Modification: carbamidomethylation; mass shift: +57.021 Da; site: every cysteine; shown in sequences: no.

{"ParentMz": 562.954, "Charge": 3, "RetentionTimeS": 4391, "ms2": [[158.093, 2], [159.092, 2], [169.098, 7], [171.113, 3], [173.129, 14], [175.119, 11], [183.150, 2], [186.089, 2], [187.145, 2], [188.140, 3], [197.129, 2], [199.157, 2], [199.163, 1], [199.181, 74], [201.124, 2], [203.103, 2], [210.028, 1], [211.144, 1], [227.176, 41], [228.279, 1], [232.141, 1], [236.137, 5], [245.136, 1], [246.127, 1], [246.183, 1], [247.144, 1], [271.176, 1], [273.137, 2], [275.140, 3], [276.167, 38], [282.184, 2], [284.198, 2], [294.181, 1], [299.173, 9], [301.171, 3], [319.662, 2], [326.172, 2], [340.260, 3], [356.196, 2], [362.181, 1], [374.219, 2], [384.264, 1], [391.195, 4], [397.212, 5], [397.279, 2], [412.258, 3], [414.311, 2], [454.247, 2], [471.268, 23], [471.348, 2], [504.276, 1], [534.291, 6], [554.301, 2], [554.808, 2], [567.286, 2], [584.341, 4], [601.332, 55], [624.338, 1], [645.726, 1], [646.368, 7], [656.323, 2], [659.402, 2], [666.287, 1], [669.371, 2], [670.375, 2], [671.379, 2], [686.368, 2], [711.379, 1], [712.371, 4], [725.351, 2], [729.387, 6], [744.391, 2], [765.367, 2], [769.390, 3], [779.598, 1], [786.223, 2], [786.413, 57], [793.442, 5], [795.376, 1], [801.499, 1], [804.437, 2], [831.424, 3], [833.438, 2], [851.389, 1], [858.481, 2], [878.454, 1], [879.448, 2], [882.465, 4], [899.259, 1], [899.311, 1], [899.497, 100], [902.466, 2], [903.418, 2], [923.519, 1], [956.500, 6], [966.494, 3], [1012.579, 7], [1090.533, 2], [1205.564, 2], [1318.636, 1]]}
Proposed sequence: SIPAIDSTASCLPAQR
Confidence in the match: 90%
Runners-up: none
Mods: only the fixed ones | Explained intensity: 12% | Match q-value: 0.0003 | Order taken from the database: S1-I2, P3-A4, S7-T8, A14-Q15
Fragment annotation:
y1 175.119
y3 374.219
y4 471.268
y4++ 236.137
y5 584.341
y6 744.391
y7 831.424
y8 902.466
y10 1090.533
y11 1205.564
y12 1318.636
b2 201.124
y1-NH3 158.093
y4-NH3 454.247
a2 173.129
Probably co-isolated: IILGQPLDTR (2+), giving b2 227.176, y2 276.167, b3 340.260, y3 391.195, b4 397.279, y4 504.276, y5 601.332, y6 729.387, y7 786.413, y8 899.497, y9 1012.579

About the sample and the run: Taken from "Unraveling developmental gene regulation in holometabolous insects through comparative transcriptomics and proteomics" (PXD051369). Sample species: Bombyx mori. The protein sample was treated with trypsin for digestion. Measured on Orbitrap Exploris 480 (HCD).